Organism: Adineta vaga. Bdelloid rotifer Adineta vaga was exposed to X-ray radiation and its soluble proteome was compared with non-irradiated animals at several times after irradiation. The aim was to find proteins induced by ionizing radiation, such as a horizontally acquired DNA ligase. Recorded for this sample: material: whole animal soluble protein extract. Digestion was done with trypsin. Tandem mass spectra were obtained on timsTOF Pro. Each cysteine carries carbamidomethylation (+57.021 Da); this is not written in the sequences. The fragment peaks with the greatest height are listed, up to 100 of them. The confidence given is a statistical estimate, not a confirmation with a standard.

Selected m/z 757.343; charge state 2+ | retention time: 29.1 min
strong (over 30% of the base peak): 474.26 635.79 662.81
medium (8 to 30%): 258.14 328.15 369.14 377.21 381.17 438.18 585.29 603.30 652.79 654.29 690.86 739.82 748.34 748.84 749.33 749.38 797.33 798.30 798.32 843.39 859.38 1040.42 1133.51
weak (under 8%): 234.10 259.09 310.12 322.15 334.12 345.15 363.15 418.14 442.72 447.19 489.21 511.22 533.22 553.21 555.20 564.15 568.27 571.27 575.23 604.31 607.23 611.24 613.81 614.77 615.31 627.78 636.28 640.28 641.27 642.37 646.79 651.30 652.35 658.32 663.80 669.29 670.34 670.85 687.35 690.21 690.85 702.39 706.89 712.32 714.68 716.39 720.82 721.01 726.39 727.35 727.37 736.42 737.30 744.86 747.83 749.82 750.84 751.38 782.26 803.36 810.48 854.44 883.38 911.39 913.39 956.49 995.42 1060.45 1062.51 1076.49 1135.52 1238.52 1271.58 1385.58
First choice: GWHGDNMIEPTEK (confidence 0.99)
PTMs: none
Formula: C65H96N18O22S
Monoisotopic mass: 1512.6667 Da
Precursor neutral mass: 1512.671 Da
Specificity: one end was not made by the enzyme
Annotation:
m/z 258.14: y2-H2O
m/z 310.12: internal-HGD
m/z 363.15: b3-H2O
m/z 377.21: y3
m/z 381.17: b3
m/z 438.18: b4
m/z 447.19: b8-H2O²⁺
m/z 474.26: y4
m/z 553.21: b5
m/z 585.29: y5-H2O
m/z 603.30: y5
m/z 635.79: y11²⁺
m/z 716.39: y6
m/z 748.34: precursor-H2O²⁺
m/z 748.84: precursor-NH3²⁺
m/z 749.33: precursor-NH3²⁺ isotope
m/z 798.30: b7
m/z 883.38: a8
m/z 911.39: b8
m/z 1040.42: b9
m/z 1076.49: y9
m/z 1133.51: y10
m/z 1238.52: b11